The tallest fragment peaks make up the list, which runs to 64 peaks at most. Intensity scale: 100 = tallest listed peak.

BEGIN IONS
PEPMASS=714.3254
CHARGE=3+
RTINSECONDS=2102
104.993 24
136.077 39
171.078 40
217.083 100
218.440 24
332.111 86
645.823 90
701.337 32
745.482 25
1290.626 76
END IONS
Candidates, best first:
  TDDYLDQPC(+57.02)C(+57.02)ETINRIK (0.60)
  none of these (0.40)
Measured neutral mass: 2139.954 Da
Marked peaks:
136.077 → immonium Y
217.083 → b2
332.111 → b3
645.823 → y10²⁺
701.337 → y11-NH3²⁺
1290.626 → y10

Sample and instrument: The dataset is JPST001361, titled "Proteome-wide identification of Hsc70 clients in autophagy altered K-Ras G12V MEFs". Organism: Mus musculus. Hsc70 co-immunoprecipitation from MEF lysates, followed by nano-LC-MS/MS on a Q Exactive. Protein digestion was performed with trypsin. Mass spectrometer used: Q Exactive.